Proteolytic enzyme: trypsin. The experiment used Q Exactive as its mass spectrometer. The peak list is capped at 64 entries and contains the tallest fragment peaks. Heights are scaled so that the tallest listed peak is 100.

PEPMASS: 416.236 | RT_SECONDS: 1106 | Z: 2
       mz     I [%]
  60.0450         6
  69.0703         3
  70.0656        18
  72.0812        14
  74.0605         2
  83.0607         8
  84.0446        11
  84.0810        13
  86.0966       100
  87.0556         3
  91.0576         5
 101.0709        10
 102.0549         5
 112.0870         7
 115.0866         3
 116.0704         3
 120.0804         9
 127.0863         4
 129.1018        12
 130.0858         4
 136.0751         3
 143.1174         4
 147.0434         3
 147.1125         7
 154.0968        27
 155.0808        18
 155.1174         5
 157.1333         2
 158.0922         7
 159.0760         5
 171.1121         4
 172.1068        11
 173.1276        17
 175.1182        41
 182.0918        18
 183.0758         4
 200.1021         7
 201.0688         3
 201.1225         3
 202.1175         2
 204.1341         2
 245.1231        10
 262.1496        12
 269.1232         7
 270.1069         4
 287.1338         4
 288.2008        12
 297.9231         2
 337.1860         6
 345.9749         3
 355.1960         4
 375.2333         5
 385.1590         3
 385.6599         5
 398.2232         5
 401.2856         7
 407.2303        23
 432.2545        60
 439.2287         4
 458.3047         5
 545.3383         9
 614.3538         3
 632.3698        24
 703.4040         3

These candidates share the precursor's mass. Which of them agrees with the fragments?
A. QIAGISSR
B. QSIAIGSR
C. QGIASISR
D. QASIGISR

Final answer: D, QASIGISR. Matched b and y ions stand at 3 for A, 4 for B, 4 for C and 9 for D.

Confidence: near certain, 99%
Assignments:
S immonium	60.0450
Q-NH3 immonium	84.0446
L/I immonium	86.0966
a(1)+	101.0709
R-NH3 immonium	112.0870
int IG-CO	143.1174
y(1)-NH3+	158.0922
int AS	159.0760
int IG	171.1121
a(2)+	172.1068
int SI-CO	173.1276
y(1)+	175.1182
b(2)-H2O+	182.0918
b(2)-NH3+	183.0758
b(2)+	200.1021
int SI	201.1225
y(2)-NH3+	245.1231
y(2)+	262.1496
b(3)-H2O+	269.1232
b(3)-NH3+	270.1069
b(3)+	287.1338
y(3)+	375.2333
precursor-H2O++	407.2303
y(4)+	432.2545
b(5)-H2O+	439.2287
y(5)+	545.3383
y(6)-H2O+	614.3538
y(6)+	632.3698
y(7)+	703.4040